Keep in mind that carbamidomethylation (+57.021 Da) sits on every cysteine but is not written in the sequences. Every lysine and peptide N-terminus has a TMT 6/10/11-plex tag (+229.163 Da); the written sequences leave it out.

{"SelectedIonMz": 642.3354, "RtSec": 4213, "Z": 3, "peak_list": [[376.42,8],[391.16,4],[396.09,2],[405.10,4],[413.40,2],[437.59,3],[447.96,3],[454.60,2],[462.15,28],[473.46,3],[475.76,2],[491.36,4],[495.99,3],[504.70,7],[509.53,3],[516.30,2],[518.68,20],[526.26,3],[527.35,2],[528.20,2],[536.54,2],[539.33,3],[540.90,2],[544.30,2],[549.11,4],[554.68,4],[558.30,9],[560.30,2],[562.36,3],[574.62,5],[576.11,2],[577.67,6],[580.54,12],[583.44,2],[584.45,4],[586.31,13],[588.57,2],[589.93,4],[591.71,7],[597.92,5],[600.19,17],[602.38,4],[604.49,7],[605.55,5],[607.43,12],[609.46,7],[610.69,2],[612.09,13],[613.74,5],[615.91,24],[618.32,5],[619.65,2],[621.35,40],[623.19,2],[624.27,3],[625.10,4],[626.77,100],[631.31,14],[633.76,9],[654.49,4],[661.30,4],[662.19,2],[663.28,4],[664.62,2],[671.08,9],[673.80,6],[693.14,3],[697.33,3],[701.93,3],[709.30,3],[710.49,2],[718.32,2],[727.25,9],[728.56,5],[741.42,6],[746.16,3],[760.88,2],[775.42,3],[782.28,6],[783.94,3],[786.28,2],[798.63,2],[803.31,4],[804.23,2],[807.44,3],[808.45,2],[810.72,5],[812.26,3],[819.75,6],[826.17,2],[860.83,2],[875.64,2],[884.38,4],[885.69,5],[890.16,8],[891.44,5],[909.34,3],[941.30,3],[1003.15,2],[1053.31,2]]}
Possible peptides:
1. LLQSHNLYFGSNM[+15.9949]R (95%)
Molecular formula: C82[13C]4H134N23[15N]O24S
Precursor mass error: +0.8 ppm
Explained intensity: 13%
Bonds covered: 3 of 13
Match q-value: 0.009
From protein: Nuclear pore complex protein Nup85 (NUP85, Q9BW27)
Location: 386-399
Order taken from the database: L1-N6, F9-R14
Assigned peaks: 462.15 b(6)²⁺, 518.68 b(7)²⁺, 600.19 b(8)²⁺, 671.08 y(11)²⁺ or b(4), 727.25 y(6)

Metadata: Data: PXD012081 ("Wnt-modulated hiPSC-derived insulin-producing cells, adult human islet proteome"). Species sampled: Homo sapiens. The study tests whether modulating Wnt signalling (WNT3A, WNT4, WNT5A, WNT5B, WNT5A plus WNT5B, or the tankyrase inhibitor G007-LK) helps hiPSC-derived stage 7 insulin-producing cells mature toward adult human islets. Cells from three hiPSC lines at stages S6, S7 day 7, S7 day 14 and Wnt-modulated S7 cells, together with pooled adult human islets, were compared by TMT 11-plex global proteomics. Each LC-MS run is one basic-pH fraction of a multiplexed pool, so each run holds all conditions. Experimental condition: run type: fraction series; material: hiPSC-derived pancreatic endocrine cells and adult pancreatic islets (mixed in TMT pool); extract: basic pH reversed-phase peptide fraction. The protease used was trypsin. Acquired on Orbitrap Fusion with CID. Fragment m/z values are accurate only to about 0.5.